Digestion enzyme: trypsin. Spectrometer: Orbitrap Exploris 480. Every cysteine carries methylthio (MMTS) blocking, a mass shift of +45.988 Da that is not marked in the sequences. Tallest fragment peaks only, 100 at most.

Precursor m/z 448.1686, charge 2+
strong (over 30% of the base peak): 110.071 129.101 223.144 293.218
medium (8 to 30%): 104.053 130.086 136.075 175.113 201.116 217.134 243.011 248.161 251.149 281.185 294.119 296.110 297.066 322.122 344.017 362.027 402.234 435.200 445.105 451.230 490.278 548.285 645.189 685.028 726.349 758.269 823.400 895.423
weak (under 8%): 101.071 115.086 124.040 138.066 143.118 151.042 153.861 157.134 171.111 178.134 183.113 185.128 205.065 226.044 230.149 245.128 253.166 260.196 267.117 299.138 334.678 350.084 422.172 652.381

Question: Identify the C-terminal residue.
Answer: K, that is, lysine.

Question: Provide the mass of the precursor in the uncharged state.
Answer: 894.323 Da, where the mass equals 2 times (m/z − 1.00728).

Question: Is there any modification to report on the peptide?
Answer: No reportable modification.

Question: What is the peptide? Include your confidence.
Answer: HLAECCK
Match confidence: fairly confident
Lower-ranked matches: none in contention

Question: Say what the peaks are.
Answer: 110.071 H immonium | 129.101 y1-H2O | 130.086 y1-NH3 | 251.149 b2 | 296.110 y2 | 350.084 AEC internal | 445.105 y3 | 451.230 b4 | 645.189 y5 | 758.269 y6